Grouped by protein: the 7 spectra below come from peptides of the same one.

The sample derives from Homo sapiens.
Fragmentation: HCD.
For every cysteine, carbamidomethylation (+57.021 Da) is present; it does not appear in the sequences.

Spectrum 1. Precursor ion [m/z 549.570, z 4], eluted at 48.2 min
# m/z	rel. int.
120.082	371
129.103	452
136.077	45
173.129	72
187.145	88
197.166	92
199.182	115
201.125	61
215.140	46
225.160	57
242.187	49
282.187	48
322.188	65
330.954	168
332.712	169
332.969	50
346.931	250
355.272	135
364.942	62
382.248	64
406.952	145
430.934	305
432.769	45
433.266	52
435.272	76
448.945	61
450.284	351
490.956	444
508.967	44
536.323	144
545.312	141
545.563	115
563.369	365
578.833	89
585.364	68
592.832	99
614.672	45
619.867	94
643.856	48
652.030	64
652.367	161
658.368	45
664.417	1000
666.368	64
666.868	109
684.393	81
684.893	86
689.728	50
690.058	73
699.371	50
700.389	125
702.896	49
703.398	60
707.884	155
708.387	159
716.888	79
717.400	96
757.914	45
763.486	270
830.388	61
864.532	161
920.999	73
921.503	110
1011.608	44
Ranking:
  KLITEDKEGGLFTVTLFRK (confidence 99%)
Assignments: 120.082 = imm F; 129.103 = y1-H2O; 173.129 = internal TV-CO; 187.145 = internal IT-CO; 201.125 = internal TV; 215.140 = internal IT; 225.160 = b2-NH3; 242.187 = b2; 282.187 = y4++; 332.712 = y5++; 355.272 = b3; 382.248 = y6++; 432.769 = y7++; 450.284 = y3; 545.312 = precursor-NH3++++; 545.563 = precursor-NH3++++ 13C; 563.369 = y4; 585.364 = b5; 592.832 = b11++; 619.867 = y11++; 652.030 = y17+++; 664.417 = y5; 666.368 = b12++; 684.393 = y12++; 684.893 = y12++ 13C; 689.728 = y18+++; 690.058 = y18+++ 13C; 700.389 = b6; 707.884 = b13-H2O++; 708.387 = b13-NH3++; 716.888 = b13++; 757.914 = b14-NH3++; 763.486 = y6; 864.532 = y7; 920.999 = y16++; 921.503 = y16++ 13C; 1011.608 = y8

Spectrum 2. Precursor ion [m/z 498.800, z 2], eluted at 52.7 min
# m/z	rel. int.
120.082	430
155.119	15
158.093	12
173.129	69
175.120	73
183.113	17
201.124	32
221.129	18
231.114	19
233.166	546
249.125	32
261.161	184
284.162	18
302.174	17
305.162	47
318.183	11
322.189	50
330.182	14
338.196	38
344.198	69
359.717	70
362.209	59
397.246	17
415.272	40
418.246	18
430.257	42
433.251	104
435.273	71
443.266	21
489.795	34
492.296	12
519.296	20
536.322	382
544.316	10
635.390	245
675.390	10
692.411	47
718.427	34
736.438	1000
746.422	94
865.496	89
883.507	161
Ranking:
  LFTVTLFR (confidence 99%)
Assignments: 120.082 = imm F; 158.093 = y1-NH3; 173.129 = internal TV-CO; 175.120 = y1; 183.113 = internal TV-H2O; 201.124 = internal TV; 221.129 = internal FT-CO; 231.114 = internal FT-H2O; 233.166 = a2; 249.125 = internal FT; 261.161 = b2; 284.162 = internal TVT-H2O; 302.174 = internal TVT; 305.162 = y2-NH3; 322.189 = y2; 344.198 = b3-H2O; 359.717 = y6-H2O++; 362.209 = b3; 418.246 = y3-NH3; 433.251 = y7-H2O++; 435.273 = y3; 443.266 = b4-H2O; 489.795 = precursor-H2O++; 519.296 = y4-NH3; 536.322 = y4; 544.316 = b5-H2O; 635.390 = y5; 718.427 = y6-H2O; 736.438 = y6; 865.496 = y7-H2O; 883.507 = y7

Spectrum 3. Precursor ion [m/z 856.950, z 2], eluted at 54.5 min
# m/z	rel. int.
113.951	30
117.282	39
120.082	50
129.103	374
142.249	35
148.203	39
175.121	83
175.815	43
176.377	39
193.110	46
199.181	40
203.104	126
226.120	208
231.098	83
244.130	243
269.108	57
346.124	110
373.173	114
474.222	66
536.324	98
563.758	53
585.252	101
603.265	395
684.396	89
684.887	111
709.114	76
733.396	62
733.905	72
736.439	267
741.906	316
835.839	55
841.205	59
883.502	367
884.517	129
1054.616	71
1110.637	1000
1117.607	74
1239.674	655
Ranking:
  TEDKEGGLFTVTLFR (confidence 99%)
Assignments: 120.082 = imm F; 175.121 = y1; 203.104 = a2; 231.098 = b2; 244.130 = internal DK; 346.124 = b3; 373.173 = internal EDK; 474.222 = b4; 536.324 = y4; 585.252 = b5-H2O; 603.265 = b5; 684.396 = y12++; 733.396 = y13-NH3++; 736.439 = y6; 741.906 = y13++; 883.502 = y7; 1110.637 = y10; 1239.674 = y11

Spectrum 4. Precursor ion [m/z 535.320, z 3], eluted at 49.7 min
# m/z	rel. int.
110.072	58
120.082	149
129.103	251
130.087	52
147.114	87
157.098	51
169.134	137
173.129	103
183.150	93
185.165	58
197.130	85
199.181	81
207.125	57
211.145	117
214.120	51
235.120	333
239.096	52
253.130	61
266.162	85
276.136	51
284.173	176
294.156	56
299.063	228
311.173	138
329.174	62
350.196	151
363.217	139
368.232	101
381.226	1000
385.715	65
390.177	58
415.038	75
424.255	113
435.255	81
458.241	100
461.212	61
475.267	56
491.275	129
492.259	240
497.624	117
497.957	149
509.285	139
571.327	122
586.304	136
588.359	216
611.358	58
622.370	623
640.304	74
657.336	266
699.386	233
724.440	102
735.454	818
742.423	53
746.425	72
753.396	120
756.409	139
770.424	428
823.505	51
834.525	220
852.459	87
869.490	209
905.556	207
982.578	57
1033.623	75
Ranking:
  LPVNFQAVLLQPHK (confidence 85%)
  PLVNFQAVLLQPHK (confidence 10%)
Assignments (first sequence): 110.072 = imm H; 120.082 = imm F; 129.103 = y1-H2O; 130.087 = y1-NH3; 147.114 = y1; 169.134 = internal PV-CO; 183.150 = a2; 197.130 = internal PV; 207.125 = internal PH-CO; 211.145 = b2; 214.120 = internal VN; 235.120 = internal PH; 266.162 = y2-H2O; 276.136 = internal FQ; 284.173 = y2; 311.173 = internal PVN; 363.217 = y3-H2O; 368.232 = y6++; 381.226 = y3; 390.177 = internal NFQ; 424.255 = b4; 458.241 = internal PVNF; 491.275 = y4-H2O; 492.259 = y4-NH3; 497.624 = y13+++; 497.957 = y13+++ 13C; 509.285 = y4; 571.327 = b5; 586.304 = internal PVNFQ; 622.370 = y5; 657.336 = internal PVNFQA; 699.386 = b6; 735.454 = y6; 753.396 = b7-NH3; 770.424 = b7; 834.525 = y7; 852.459 = b8-NH3; 869.490 = b8; 905.556 = y8; 982.578 = b9; 1033.623 = y9

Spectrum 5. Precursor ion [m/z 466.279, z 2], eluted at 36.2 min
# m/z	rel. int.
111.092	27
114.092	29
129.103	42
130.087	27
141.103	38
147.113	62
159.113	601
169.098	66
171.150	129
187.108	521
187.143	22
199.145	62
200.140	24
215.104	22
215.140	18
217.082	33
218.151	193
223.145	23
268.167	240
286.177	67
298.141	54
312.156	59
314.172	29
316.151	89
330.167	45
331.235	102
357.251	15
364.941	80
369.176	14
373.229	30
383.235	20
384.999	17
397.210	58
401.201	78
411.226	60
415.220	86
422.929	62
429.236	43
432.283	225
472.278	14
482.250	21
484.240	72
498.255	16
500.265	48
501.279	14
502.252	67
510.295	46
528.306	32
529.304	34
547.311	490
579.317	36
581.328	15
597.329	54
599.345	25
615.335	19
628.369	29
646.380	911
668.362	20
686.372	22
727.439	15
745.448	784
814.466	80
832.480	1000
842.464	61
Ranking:
  VSVVDTIAK (confidence 99%)
Assignments: 129.103 = y1-H2O; 130.087 = y1-NH3; 147.113 = y1; 159.113 = a2; 169.098 = b2-H2O; 171.150 = internal VV-CO; 187.108 = b2; 187.143 = internal TI-CO; 199.145 = internal VV; 200.140 = y2-H2O; 215.104 = internal VD; 215.140 = internal TI; 217.082 = internal DT; 218.151 = y2; 268.167 = b3-H2O; 286.177 = b3; 298.141 = internal VDT-H2O; 312.156 = internal DTI-H2O; 314.172 = internal VVD; 316.151 = internal VDT; 330.167 = internal DTI; 331.235 = y3; 373.229 = y7++; 415.220 = internal VVDT; 429.236 = internal VDTI; 432.283 = y4; 529.304 = y5-H2O; 547.311 = y5; 628.369 = y6-H2O; 646.380 = y6; 727.439 = y7-H2O; 745.448 = y7; 814.466 = y8-H2O; 832.480 = y8

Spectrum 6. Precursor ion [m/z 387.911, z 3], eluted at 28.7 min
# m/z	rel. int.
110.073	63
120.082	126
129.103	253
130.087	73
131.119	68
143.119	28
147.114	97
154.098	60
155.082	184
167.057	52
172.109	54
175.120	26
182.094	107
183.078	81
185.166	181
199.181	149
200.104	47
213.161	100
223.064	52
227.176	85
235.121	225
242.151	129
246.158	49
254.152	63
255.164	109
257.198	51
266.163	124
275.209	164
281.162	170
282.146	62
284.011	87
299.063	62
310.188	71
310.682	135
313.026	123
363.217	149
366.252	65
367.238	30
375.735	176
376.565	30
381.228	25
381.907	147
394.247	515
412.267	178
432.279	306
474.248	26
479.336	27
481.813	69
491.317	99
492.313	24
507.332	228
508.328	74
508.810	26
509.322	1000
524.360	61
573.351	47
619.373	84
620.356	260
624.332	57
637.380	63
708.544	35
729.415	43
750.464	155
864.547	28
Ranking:
  QAVLLQPHKK (confidence 99%)
Assignments: 110.073 = imm H; 129.103 = y1-H2O; 130.087 = y1-NH3; 147.114 = y1; 172.109 = a2; 182.094 = b2-H2O; 183.078 = b2-NH3; 185.166 = internal VL-CO; 199.181 = internal LL-CO; 200.104 = b2; 213.161 = internal VL; 227.176 = internal LL; 235.121 = internal PH; 242.151 = internal LQ; 255.164 = y4++; 257.198 = y2-H2O; 266.163 = internal HK; 275.209 = y2; 281.162 = b3-H2O; 282.146 = b3-NH3; 310.682 = y5-NH3++; 363.217 = internal PHK; 375.735 = y6++; 381.907 = precursor-H2O+++; 394.247 = b4-H2O; 412.267 = y3; 432.279 = y7++; 481.813 = y8++; 507.332 = b5-H2O; 509.322 = y4; 620.356 = y5-NH3; 637.380 = y5

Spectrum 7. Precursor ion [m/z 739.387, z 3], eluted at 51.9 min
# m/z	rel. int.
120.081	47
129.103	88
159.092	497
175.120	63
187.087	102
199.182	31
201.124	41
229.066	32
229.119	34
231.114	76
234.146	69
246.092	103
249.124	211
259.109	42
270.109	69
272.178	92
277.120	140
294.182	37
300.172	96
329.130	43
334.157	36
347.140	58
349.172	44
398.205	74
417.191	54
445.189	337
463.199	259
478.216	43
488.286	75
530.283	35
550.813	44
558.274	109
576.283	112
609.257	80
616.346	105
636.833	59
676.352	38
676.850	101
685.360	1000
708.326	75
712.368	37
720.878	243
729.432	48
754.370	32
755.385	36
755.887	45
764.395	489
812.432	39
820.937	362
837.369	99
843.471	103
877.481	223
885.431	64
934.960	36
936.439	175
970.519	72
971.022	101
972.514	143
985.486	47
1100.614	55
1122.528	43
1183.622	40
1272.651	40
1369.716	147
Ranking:
  EFWLISAPGDKENLQALER (confidence 99%)
Assignments: 120.081 = imm F; 159.092 = imm W; 175.120 = y1; 201.124 = internal IS; 249.124 = a2; 259.109 = b2-H2O; 270.109 = internal PGD; 272.178 = internal WL-CO; 277.120 = b2; 300.172 = internal WL; 334.157 = internal FW; 398.205 = internal PGDK; 445.189 = b3-H2O; 463.199 = b3; 488.286 = y4; 550.813 = y9++; 558.274 = b4-H2O; 576.283 = b4; 616.346 = y5; 636.833 = y11++; 676.352 = y12-H2O++; 676.850 = y12-NH3++; 685.360 = y12++; 712.368 = y13-NH3++; 720.878 = y13++; 729.432 = y6; 755.385 = y14-H2O++; 755.887 = y14-NH3++; 764.395 = y14++; 812.432 = y15-NH3++; 820.937 = y15++; 843.471 = y7; 877.481 = y16++; 970.519 = y17++; 971.022 = y17++ 13C; 972.514 = y8; 1100.614 = y9; 1272.651 = y11; 1369.716 = y12

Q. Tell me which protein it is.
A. V-type proton ATPase subunit C 2 (ATP6V1C2, Q8NEY4).

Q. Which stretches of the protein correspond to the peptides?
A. EFWLISAPGDKENLQALER (3-21), VSVVDTIAK (118-126), KLITEDKEGGLFTVTLFRK (213-231), TEDKEGGLFTVTLFR (216-230), LFTVTLFR (223-230), LPVNFQAVLLQPHK (357-370), QAVLLQPHKK (362-371).

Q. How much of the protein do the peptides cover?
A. They cover 62 of 427 residues (15%).